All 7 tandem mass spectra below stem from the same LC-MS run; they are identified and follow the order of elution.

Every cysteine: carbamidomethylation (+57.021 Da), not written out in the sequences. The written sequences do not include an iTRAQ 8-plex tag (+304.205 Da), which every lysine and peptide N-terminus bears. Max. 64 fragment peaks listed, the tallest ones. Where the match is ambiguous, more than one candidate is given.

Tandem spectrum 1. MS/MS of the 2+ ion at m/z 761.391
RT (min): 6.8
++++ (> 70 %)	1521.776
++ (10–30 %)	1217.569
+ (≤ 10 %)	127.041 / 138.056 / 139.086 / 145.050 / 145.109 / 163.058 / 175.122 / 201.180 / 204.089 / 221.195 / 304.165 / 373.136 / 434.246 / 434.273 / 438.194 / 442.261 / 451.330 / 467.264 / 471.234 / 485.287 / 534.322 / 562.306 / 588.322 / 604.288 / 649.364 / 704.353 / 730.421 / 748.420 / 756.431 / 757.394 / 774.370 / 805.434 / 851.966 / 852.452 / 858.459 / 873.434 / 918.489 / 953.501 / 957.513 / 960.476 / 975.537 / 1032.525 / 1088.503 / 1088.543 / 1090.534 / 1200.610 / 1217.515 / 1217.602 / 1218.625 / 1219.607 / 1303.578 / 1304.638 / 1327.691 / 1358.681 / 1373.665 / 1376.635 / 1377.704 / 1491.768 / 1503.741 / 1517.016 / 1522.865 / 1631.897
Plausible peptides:
1. EGASVGIGGGEER	high, 90%
Interpreted peaks: 175.12 (y1); 304.17 (y2); 534.32 (a3); 562.31 (b3); 748.42 (b5); 774.37 (y8); 805.43 (b6); 873.43 (y9); 957.51 (b8-H2O); 960.48 (y10); 975.54 (b8); 1088.54 (y12); 1200.61 (b11-H2O); 1218.63 (b11); 1521.78 (parent)

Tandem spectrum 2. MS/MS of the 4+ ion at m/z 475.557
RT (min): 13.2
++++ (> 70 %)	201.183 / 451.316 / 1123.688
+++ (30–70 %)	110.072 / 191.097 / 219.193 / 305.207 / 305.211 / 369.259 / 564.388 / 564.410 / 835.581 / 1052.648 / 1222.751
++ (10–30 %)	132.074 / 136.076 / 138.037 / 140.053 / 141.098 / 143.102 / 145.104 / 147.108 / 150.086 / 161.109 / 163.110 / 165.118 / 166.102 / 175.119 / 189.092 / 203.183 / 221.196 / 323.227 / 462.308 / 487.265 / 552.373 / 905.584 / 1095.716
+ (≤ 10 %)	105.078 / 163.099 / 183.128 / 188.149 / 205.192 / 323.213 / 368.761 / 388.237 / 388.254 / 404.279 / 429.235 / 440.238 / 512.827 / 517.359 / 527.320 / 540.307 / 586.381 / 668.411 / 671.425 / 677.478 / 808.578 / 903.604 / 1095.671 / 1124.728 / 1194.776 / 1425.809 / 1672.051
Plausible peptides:
1. KVSEAVILK	very high, 99%
Interpreted peaks: 305.21 (cleaved tag); 369.26 (b1^2+); 451.32 (y1); 462.31 (b3^2+); 677.48 (y3); 808.58 (a2); 1052.65 (b4); 1123.69 (b5); 1222.75 (b6)

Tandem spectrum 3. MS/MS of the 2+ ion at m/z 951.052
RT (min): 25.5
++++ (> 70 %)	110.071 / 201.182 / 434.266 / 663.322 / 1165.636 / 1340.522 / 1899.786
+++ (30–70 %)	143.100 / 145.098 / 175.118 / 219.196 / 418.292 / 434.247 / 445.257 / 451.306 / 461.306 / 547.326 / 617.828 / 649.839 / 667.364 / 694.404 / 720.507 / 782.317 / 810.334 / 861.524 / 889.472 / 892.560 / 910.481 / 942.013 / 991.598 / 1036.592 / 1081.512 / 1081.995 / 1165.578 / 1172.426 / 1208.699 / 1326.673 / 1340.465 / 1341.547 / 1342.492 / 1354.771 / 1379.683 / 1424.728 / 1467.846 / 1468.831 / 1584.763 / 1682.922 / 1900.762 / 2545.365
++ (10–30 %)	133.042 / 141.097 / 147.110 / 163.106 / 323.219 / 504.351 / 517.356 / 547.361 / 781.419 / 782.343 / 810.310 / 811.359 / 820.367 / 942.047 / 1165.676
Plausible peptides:
1. ELFSEVGDLKR	high, 90%
Interpreted peaks: 175.12 (y1); 434.25 (b1); 694.40 (b3); 720.51 (y3); 892.56 (y5); 910.48 (b5); 942.05 (parent-H2O^2+); 1354.77 (y9); 1467.85 (y10)

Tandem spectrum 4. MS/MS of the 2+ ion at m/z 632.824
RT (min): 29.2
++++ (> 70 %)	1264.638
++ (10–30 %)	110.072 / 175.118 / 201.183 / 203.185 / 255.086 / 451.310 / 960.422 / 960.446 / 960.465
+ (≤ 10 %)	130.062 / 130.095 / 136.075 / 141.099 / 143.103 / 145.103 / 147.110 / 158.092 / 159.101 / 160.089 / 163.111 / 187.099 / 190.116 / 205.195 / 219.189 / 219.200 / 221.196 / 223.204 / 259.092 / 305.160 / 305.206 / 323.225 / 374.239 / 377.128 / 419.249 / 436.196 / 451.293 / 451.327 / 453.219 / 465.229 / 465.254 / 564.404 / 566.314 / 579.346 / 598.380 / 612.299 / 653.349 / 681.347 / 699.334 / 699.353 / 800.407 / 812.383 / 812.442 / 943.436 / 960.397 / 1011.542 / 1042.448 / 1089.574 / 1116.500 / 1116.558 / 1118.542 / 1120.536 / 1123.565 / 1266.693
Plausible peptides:
1. CFSIMFR	high, 90%
Interpreted peaks: 158.09 (y1-NH3); 175.12 (y1); 305.16 (y2-NH3); 436.20 (y3-NH3); 453.22 (y3); 566.31 (y4); 653.35 (y5); 699.35 (b3); 800.41 (y6); 812.44 (b4)

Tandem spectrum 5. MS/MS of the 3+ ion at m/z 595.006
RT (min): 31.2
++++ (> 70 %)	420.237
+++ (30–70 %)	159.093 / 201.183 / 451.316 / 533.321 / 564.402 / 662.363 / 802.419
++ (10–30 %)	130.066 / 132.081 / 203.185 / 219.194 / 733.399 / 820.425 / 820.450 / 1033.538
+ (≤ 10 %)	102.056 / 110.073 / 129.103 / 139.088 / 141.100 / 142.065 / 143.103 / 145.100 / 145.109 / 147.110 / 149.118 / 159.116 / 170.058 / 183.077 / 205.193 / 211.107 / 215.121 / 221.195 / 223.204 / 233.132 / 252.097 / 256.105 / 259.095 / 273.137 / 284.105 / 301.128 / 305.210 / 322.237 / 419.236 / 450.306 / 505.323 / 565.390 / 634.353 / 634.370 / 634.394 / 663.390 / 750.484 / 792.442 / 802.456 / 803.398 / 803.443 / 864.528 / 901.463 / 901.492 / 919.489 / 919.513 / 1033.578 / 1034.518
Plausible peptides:
1. DIEASVNWLK	very high, 99%
Interpreted peaks: 159.09 (imm(W)); 301.13 (internal-NW); 305.21 (cleaved tag); 420.24 (b1); 451.32 (y1); 505.32 (a2); 533.32 (b2); 564.40 (y2); 634.37 (a3); 662.36 (b3); 733.40 (b4); 750.48 (y3); 802.42 (b5-H2O); 820.43 (b5); 864.53 (y4); 901.49 (b6-H2O); 919.51 (b6); 1033.54 (b7); 1033.58 (y6-NH3)

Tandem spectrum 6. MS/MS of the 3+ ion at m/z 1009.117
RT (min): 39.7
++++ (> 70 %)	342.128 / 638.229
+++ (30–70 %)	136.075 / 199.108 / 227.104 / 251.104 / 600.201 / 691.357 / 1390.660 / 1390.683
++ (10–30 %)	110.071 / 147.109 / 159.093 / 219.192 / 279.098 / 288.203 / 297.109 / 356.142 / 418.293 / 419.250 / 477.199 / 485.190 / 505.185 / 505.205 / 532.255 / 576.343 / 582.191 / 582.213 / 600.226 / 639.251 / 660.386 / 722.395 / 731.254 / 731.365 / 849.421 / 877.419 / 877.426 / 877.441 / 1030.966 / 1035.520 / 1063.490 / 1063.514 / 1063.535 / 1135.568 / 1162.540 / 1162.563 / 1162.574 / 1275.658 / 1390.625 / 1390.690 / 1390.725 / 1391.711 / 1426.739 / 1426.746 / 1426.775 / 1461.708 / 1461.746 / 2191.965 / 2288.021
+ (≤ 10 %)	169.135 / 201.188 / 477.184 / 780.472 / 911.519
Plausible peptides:
1. RDDGEWVLDAPEEEDMPVPEDYD	very high, 99%
Interpreted peaks: 136.08 (imm(Y)); 159.09 (imm(W)); 279.10 (y2-H2O); 297.11 (y2); 342.13 (internal-PED); 356.14 (internal-PEE); 532.26 (b6^2+); 576.34 (b2); 638.23 (y5); 691.36 (b3); 731.25 (internal-PEEEDM); 731.37 (b10^2+); 877.43 (b5); 1030.97 (b15^2+); 1063.51 (b6); 1162.57 (b7); 1275.66 (b8); 1390.69 (b9); 1461.75 (b10); 2191.97 (b16)

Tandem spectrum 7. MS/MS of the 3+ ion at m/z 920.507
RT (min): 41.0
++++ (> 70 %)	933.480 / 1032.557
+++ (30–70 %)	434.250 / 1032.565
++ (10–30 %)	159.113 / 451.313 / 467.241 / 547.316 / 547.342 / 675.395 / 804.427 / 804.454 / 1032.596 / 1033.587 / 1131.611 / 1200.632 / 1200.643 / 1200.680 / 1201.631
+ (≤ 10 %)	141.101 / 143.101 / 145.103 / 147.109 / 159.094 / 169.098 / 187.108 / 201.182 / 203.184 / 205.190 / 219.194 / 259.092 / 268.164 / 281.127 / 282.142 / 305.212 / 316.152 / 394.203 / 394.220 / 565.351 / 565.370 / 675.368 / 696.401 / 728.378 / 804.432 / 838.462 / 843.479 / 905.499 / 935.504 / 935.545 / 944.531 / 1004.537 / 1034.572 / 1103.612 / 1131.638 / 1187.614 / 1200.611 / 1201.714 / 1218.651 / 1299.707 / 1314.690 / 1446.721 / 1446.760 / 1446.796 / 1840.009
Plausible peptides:
1. ELQEEVVSVELPAPPSWNK	very high, 99%
Interpreted peaks: 141.10 (internal-PA-CO); 159.09 (imm(W)); 159.11 (internal-VS-CO); 169.10 (internal-PA); 187.11 (internal-VS); 259.09 (internal-EE); 282.14 (internal-PPS); 305.21 (cleaved tag); 316.15 (internal-SVE); 434.25 (b1); 451.31 (y1); 547.34 (b2); 565.37 (y2); 675.40 (b3); 804.43 (b4); 838.46 (y4); 905.50 (y14-NH3^2+); 933.48 (b5); 1032.56 (b6); 1032.57 (y6); 1103.61 (y7); 1131.61 (b7); 1200.64 (b8-H2O); 1200.68 (y8); 1201.63 (b8-NH3); 1218.65 (b8); 1299.71 (b9-H2O); 1446.76 (b10)

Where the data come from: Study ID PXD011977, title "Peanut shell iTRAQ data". Derived from Arachis hypogaea. Recorded for this sample: run type: fraction series; material: shell; extract: high-pH reversed-phase peptide fraction; itraq channels: mixed treatment conditions. Protein cleavage by trypsin. The data come from TripleTOF 5600.